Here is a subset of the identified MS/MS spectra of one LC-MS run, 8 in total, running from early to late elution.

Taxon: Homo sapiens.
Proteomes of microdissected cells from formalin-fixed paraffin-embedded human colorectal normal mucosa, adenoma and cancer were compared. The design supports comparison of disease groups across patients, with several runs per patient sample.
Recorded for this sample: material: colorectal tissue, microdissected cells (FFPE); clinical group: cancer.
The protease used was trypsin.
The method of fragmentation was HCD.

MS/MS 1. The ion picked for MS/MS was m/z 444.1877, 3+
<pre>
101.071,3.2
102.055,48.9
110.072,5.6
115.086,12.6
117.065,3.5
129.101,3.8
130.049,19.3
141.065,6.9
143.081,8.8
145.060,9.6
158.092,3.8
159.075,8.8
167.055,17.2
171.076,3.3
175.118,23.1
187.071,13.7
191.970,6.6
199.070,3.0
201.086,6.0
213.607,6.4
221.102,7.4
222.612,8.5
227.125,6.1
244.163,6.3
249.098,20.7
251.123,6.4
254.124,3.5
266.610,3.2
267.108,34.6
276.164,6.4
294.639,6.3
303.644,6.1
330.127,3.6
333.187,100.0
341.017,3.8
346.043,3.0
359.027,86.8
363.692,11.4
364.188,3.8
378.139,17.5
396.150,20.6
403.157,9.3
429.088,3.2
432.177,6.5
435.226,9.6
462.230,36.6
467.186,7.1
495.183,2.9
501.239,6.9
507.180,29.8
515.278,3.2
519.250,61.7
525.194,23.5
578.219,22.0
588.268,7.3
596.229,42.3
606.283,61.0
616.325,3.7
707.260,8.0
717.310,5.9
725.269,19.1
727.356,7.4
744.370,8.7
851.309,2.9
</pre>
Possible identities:
1. EHEEAESGEGTR - 0.99
Modifications: none
Molecular formula: C51H79N17O25
Mass error: -1.5 ppm
Intensity explained: 72%
Bond coverage: 10 of 11
Protein's organism: Homo sapiens
Identified fragments: [(175.118, "y1"), (276.164, "y2"), (333.187, "y3"), (462.230, "y4"), (519.250, "y5"), (606.283, "y6"), (303.644, "y6^2+"), (267.108, "b2"), (396.150, "b3"), (525.194, "b4"), (596.229, "b5"), (725.269, "b6"), (158.092, "y1-NH3"), (222.612, "y4-H2O^2+"), (501.239, "y5-H2O"), (251.123, "y5-H2O^2+"), (588.268, "y6-H2O"), (294.639, "y6-H2O^2+"), (717.310, "y7-H2O"), (249.098, "b2-H2O"), (378.139, "b3-H2O"), (507.180, "b4-H2O"), (578.219, "b5-H2O"), (707.260, "b6-H2O"), (851.309, "b8-H2O"), (102.055, "a1"), (117.065, "internal-SG-CO"), (141.065, "internal-GT-H2O"), (145.060, "internal-SG"), (159.075, "internal-GT"), (187.071, "internal-GE"), (201.086, "internal-EA"), (330.127, "internal-EEA"), (467.186, "internal-HEEA"), (110.072, "imm(H)")]

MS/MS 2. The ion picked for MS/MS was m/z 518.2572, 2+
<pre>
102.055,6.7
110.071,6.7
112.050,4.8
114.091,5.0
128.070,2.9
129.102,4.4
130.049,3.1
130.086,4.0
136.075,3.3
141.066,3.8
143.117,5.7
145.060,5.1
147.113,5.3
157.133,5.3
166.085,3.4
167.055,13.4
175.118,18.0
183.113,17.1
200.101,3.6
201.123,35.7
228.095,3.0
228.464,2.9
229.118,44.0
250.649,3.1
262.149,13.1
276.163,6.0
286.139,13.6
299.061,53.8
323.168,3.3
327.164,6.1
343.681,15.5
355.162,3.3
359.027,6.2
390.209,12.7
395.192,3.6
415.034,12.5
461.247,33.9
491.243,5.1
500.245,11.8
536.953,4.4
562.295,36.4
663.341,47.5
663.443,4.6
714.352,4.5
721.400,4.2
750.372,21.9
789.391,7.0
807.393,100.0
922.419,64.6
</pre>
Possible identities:
1. LDGSTTAQSR - 0.99
Modifications: none
Molecular formula: C40H70N14O18
Mass error: +0.6 ppm
Intensity explained: 66%
Bond coverage: 9 of 9
Protein's organism: Homo sapiens
Identified fragments: [(175.118, "y1"), (262.149, "y2"), (390.209, "y3"), (461.247, "y4"), (562.295, "y5"), (663.341, "y6"), (750.372, "y7"), (807.393, "y8"), (922.419, "y9"), (229.118, "b2"), (286.139, "b3"), (323.168, "y6-H2O^2+"), (789.391, "y8-H2O"), (395.192, "y8-H2O^2+"), (355.162, "b4-H2O"), (201.123, "a2"), (145.060, "internal-GS"), (200.101, "internal-AQ")]

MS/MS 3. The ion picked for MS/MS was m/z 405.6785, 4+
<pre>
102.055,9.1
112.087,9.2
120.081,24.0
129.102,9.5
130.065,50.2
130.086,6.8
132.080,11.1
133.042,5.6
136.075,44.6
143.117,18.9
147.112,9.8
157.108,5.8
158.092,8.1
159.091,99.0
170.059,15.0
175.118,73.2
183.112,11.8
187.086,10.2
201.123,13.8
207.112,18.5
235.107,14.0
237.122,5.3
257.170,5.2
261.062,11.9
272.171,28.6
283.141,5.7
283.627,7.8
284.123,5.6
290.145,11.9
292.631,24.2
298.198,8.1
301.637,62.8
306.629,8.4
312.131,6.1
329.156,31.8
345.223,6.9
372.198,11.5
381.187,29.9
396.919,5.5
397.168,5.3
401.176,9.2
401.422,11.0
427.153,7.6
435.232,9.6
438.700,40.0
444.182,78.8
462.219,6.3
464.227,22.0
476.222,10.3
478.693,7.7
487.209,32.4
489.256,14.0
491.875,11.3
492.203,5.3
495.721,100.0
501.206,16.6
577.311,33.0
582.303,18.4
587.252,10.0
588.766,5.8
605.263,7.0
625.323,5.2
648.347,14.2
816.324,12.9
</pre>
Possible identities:
1. RGDDWNDREWDR - 0.99
Modifications: none
Molecular formula: C67H94N24O24
Mass error: -1.5 ppm
Intensity explained: 49%
Bond coverage: 9 of 11
Protein's organism: Homo sapiens
Identified fragments: [(175.118, "y1"), (290.145, "y2"), (476.222, "y3"), (605.263, "y4"), (381.187, "y5^2+"), (438.700, "y6^2+"), (495.721, "y7^2+"), (588.766, "y8^2+"), (329.156, "b3"), (444.182, "b4"), (157.108, "y1-H2O"), (158.092, "y1-NH3"), (587.252, "y4-H2O"), (487.209, "y7-NH3^2+"), (312.131, "b3-NH3"), (427.153, "b4-NH3"), (306.629, "b5-H2O^2+"), (401.176, "parent-H2O^4+"), (401.422, "parent-NH3^4+"), (102.055, "imm(E)"), (112.087, "imm(R-NH3)"), (159.091, "imm(W)")]

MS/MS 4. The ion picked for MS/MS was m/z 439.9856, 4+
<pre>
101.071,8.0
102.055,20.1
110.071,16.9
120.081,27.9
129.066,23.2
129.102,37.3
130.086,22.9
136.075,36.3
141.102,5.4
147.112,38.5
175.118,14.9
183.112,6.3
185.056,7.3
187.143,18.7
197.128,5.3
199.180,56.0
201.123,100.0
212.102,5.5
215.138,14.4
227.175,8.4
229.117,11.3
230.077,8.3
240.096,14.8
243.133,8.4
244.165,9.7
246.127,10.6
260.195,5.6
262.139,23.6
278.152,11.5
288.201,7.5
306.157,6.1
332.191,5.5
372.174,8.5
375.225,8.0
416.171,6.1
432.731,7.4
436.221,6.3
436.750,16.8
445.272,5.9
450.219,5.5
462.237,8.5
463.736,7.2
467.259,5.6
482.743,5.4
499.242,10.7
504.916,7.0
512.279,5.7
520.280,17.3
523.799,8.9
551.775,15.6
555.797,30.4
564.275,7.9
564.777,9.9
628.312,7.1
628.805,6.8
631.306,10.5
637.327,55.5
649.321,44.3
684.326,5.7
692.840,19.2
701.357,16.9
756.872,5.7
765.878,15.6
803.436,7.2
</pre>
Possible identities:
1. LIEQYALREEHIDK - 0.99
Modifications: none
Molecular formula: C78H125N21O25
Mass error: -1.3 ppm
Intensity explained: 45%
Bond coverage: 10 of 13
Protein's organism: Homo sapiens
Identified fragments: [(147.112, "y1"), (262.139, "y2"), (375.225, "y3"), (512.279, "y4"), (463.736, "y7^2+"), (520.280, "y8^2+"), (555.797, "y9^2+"), (637.327, "y10^2+"), (701.357, "y11^2+"), (765.878, "y12^2+"), (227.175, "b2"), (129.102, "y1-H2O"), (130.086, "y1-NH3"), (692.840, "y11-NH3^2+"), (756.872, "y12-H2O^2+"), (199.180, "a2"), (101.071, "imm(Q)"), (102.055, "imm(E)"), (110.071, "imm(H)"), (136.075, "imm(Y)")]

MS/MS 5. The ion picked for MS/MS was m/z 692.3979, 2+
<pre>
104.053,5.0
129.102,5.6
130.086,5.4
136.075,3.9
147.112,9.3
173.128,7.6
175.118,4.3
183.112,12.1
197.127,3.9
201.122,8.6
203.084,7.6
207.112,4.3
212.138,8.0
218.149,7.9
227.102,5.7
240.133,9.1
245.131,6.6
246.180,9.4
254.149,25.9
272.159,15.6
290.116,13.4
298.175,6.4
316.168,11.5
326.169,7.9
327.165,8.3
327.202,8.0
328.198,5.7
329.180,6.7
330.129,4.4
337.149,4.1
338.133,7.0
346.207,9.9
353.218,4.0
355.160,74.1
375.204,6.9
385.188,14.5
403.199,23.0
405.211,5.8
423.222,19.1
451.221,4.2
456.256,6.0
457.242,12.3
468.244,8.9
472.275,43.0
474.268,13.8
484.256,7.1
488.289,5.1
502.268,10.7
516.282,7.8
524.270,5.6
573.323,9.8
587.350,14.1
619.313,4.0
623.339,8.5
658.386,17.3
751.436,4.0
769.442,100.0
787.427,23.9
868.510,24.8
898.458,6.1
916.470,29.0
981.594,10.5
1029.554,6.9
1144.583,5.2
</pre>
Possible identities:
1. LSAMLVPVTPEVK - 0.99
Modifications: none
Molecular formula: C63H110N14O18S
Mass error: -2.2 ppm
Intensity explained: 54%
Bond coverage: 9 of 12
Protein's organism: Homo sapiens
Identified fragments: [(147.112, "y1"), (246.180, "y2"), (472.275, "y4"), (573.323, "y5"), (769.442, "y7"), (868.510, "y8"), (981.594, "y9"), (201.122, "b2"), (272.159, "b3"), (403.199, "b4"), (516.282, "b5"), (129.102, "y1-H2O"), (130.086, "y1-NH3"), (751.436, "y7-H2O"), (183.112, "b2-H2O"), (254.149, "b3-H2O"), (385.188, "b4-H2O"), (173.128, "a2"), (375.204, "a4"), (488.289, "a5"), (197.127, "internal-VP"), (203.084, "internal-AM"), (227.102, "internal-PE"), (245.131, "internal-ML"), (290.116, "internal-SAM"), (298.175, "internal-PVT"), (316.168, "internal-AML"), (326.169, "internal-PEV"), (524.270, "internal-PVTPE"), (623.339, "internal-PVTPEV"), (104.053, "imm(M)")]

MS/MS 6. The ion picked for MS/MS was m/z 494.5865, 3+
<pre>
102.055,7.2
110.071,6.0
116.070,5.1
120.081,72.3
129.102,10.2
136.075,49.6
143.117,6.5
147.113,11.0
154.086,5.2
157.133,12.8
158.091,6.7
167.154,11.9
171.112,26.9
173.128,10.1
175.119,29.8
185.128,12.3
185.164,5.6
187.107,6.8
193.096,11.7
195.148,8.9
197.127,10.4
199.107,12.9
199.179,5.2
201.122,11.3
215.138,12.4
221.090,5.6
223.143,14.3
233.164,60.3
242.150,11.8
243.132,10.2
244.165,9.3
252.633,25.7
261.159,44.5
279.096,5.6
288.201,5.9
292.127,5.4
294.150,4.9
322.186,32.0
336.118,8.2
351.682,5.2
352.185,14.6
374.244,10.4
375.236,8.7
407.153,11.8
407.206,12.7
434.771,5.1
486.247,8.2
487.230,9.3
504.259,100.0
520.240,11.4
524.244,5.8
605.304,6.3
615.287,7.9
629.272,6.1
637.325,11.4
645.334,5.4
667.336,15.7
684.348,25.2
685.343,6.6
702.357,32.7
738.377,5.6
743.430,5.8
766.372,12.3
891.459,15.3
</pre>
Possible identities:
1. LFLAGYDPTPTMR - 0.99
Modifications: none
Molecular formula: C68H104N16O19S
Mass error: -0.5 ppm
Intensity explained: 65%
Bond coverage: 7 of 12
Protein's organism: Homo sapiens
Identified fragments: [(175.119, "y1"), (407.206, "y3"), (504.259, "y4"), (252.633, "y4^2+"), (605.304, "y5"), (702.357, "y6"), (351.682, "y6^2+"), (261.159, "b2"), (374.244, "b3"), (158.091, "y1-NH3"), (486.247, "y4-H2O"), (487.230, "y4-NH3"), (294.150, "y5-H2O^2+"), (684.348, "y6-H2O"), (233.164, "a2"), (157.133, "internal-LA-CO"), (171.112, "internal-PT-CO"), (185.128, "internal-LA"), (193.096, "internal-GY-CO"), (199.107, "internal-PT"), (221.090, "internal-GY"), (242.150, "internal-LAG"), (279.096, "internal-YD"), (292.127, "internal-AGY"), (336.118, "internal-GYD"), (407.153, "internal-AGYD"), (120.081, "imm(F)"), (136.075, "imm(Y)")]

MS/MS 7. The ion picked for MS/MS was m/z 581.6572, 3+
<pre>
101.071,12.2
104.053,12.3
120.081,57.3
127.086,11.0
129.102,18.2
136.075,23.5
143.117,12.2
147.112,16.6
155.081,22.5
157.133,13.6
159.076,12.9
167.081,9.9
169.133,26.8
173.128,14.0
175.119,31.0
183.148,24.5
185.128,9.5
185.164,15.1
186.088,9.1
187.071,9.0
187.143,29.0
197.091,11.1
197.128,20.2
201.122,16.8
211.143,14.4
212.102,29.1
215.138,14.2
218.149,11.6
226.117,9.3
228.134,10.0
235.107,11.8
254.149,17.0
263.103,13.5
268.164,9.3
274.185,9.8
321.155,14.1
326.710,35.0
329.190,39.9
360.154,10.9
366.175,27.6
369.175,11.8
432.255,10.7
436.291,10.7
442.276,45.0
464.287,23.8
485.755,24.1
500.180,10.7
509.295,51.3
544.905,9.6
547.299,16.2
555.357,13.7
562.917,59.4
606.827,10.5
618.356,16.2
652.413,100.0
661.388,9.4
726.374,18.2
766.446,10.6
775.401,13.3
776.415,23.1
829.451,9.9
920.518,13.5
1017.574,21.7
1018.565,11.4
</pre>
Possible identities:
1. FDPVGPLPGPNPILPGR - 0.99
Modifications: none
Molecular formula: C82H127N21O21
Mass error: -1.0 ppm
Intensity explained: 46%
Bond coverage: 11 of 16
Protein's organism: Homo sapiens
Identified fragments: [(175.119, "y1"), (329.190, "y3"), (442.276, "y4"), (555.357, "y5"), (652.413, "y6"), (326.710, "y6^2+"), (766.446, "y7"), (432.255, "y8^2+"), (920.518, "y9"), (1017.574, "y10"), (509.295, "y10^2+"), (263.103, "b2"), (360.154, "b3"), (726.374, "b7"), (235.107, "a2"), (254.149, "internal-PVG"), (268.164, "internal-GPL"), (366.175, "internal-PGPN"), (369.175, "internal-DPVG"), (464.287, "internal-PVGPL"), (120.081, "imm(F)")]

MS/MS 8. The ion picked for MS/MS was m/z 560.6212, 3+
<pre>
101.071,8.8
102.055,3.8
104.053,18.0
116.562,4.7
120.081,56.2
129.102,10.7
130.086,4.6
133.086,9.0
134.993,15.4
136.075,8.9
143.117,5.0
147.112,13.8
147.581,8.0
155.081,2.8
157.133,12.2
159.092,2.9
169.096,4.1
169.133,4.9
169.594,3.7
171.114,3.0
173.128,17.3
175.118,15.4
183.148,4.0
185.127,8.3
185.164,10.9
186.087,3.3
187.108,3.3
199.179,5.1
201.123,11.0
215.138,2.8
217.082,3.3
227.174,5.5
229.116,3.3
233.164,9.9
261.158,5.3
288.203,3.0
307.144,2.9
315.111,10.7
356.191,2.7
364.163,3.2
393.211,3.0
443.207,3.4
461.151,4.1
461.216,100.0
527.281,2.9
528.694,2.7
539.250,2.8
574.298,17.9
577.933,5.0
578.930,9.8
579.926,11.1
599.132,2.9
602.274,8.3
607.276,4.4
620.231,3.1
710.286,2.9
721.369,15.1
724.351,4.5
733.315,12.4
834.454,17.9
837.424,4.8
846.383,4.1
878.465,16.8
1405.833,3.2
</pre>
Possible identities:
1. IADTSNMLLFIPGC(+57.02)K - 0.99
Modifications: carbamidomethylation on C14
Molecular formula: C74H122N18O22S2
Mass error: -0.3 ppm
Intensity explained: 58%
Bond coverage: 10 of 14
Protein's organism: Homo sapiens
Identified fragments: [(147.112, "y1"), (307.144, "y2"), (364.163, "y3"), (461.216, "y4"), (574.298, "y5"), (721.369, "y6"), (834.454, "y7"), (185.127, "b2"), (602.274, "b6"), (733.315, "b7"), (129.102, "y1-H2O"), (130.086, "y1-NH3"), (443.207, "y4-H2O"), (157.133, "a2"), (155.081, "internal-PG"), (199.179, "internal-LL-CO"), (217.082, "internal-DT"), (227.174, "internal-LL"), (233.164, "internal-LF-CO"), (261.158, "internal-LF"), (315.111, "internal-PGC(+57.02)"), (104.053, "imm(M)"), (120.081, "imm(F)")]